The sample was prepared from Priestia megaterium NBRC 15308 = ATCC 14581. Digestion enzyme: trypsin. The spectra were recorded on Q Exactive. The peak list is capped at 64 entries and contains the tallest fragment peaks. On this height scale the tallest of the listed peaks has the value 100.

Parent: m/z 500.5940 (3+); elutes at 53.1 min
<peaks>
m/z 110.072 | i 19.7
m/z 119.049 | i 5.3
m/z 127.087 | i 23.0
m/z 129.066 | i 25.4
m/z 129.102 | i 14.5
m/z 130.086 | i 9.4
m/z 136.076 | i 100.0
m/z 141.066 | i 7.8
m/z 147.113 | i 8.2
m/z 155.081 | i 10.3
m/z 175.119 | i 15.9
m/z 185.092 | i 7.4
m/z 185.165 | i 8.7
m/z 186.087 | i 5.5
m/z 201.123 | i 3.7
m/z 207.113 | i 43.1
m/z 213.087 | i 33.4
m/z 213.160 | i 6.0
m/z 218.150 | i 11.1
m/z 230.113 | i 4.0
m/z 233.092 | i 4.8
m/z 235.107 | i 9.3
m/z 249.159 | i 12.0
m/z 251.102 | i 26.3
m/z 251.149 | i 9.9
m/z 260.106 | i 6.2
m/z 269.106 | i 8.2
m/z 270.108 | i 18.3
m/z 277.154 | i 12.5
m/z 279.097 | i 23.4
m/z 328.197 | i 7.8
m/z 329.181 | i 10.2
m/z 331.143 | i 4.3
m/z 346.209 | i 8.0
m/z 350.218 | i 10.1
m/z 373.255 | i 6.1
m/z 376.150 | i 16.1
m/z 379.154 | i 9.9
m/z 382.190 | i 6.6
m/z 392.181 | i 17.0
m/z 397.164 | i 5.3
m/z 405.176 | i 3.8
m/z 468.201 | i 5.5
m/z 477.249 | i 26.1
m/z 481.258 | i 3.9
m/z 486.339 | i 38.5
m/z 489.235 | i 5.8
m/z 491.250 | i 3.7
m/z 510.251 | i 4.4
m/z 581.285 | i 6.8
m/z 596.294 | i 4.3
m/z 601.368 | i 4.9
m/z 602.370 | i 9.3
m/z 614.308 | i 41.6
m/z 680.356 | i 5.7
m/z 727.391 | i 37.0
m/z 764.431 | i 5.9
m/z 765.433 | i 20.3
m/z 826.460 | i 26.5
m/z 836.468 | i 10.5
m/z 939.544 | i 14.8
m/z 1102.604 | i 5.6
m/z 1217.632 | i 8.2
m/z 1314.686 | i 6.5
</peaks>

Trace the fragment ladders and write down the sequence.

With a charge of 3+, the precursor at m/z 500.5940 amounts to 1498.760 Da as a neutral molecule.

y ladder, starting at 19.018 for water plus a proton, read from the C-terminus:
y1 147.113: +128.095 = K
y2 218.150: +71.037 = A
y3 346.209: +128.059 = Q
y4 477.249: +131.040 = M
y5 614.308: +137.059 = H
y6 727.391: +113.083 = L/I
y7 826.460: +99.069 = V
y8 939.544: +113.084 = L/I
y9 1102.604: +163.060 = Y
y10 1217.632: +115.028 = D
y11 1314.686: +97.054 = P
The whole peptide (MH+) lies 185.08 above the last y ion, matching maybe A + N, or G + Q; order not shown

b series, N-terminal end first, starting from the mass of a proton (1.007):
b? 129.066: +128.059 = maybe Q, or A + G; order not shown
b? 186.087: +57.021 = G

These singly charged ions give only part of the sequence: (128.059 Da)GPDYLVLHMQAK. L stands for leucine or isoleucine, which have the same mass.

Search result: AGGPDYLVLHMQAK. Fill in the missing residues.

- AG: calculated 128.059, observed 128.059
Peptide mass: 1498.760 Da (calculated).

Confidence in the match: confident, 99%
Peak annotations:
mz,ion
110.07,imm H
127.09,GP-CO internal
129.07,b2
129.10,y1-H2O
130.09,y1-NH3
136.08,imm Y
147.11,y1
155.08,GP internal
185.09,PD-CO internal
185.17,LV-CO internal
186.09,b3
201.12,y2-NH3
213.09,PD internal
213.16,LV internal
218.15,y2
249.16,YL-CO internal
251.10,DY-CO internal
251.15,LH internal
260.11,MQ internal
269.11,HM internal
270.11,GPD internal
277.15,YL internal
279.10,DY internal
328.20,y3-H2O
329.18,y3-NH3
331.14,MQA internal
346.21,y3
350.22,VLH internal
376.15,PDY internal
382.19,LHM internal
392.18,DYL internal
397.16,HMQ internal
468.20,HMQA internal
477.25,y4
481.26,VLHM internal
489.24,PDYL internal
491.25,DYLV internal
510.25,LHMQ internal
614.31,y5
727.39,y6
826.46,y7
939.54,y8
1102.60,y9
1217.63,y10
1314.69,y11